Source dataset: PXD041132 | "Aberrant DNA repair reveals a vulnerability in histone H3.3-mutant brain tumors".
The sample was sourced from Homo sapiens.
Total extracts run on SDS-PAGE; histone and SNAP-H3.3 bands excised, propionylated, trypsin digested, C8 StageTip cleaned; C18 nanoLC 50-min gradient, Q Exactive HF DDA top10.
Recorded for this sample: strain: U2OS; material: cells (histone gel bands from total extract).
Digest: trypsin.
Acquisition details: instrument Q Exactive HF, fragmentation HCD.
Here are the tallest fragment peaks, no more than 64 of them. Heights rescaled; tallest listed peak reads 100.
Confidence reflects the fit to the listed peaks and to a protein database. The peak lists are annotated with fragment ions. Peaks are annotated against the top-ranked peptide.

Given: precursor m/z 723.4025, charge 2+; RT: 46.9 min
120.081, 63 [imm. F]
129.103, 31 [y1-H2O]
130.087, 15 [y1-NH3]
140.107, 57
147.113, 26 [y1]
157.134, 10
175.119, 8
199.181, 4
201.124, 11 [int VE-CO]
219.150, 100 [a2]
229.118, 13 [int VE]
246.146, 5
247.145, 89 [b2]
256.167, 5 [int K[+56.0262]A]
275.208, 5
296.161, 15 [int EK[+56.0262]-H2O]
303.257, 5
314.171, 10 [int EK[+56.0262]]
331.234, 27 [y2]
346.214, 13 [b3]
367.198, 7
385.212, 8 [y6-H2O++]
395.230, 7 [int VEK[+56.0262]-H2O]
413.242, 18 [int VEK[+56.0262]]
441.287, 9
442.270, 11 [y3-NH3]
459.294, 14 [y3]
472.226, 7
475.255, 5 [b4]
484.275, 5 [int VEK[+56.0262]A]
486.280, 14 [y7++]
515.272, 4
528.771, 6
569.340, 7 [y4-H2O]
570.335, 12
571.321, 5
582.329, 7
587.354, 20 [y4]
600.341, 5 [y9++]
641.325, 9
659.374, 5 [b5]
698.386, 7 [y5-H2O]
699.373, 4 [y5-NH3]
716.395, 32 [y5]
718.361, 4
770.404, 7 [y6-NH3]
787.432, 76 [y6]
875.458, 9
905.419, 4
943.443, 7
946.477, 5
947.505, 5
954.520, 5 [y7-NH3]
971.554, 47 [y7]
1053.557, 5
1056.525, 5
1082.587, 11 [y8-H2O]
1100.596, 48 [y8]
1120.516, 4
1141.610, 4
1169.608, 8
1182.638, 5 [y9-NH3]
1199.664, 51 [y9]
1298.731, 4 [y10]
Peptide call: FVVEK[+56.0262]AEQQK[+56.0262]K (prob. 90%)
Modified residues: propionylation on K5 and propionylation on K10 | Monoisotopic mass: 1444.7926 Da | Error: -1.5 ppm | Bond coverage: 10 of 10 | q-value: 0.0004 | Protein's organism: Homo sapiens | Observed mass: 1444.790 Da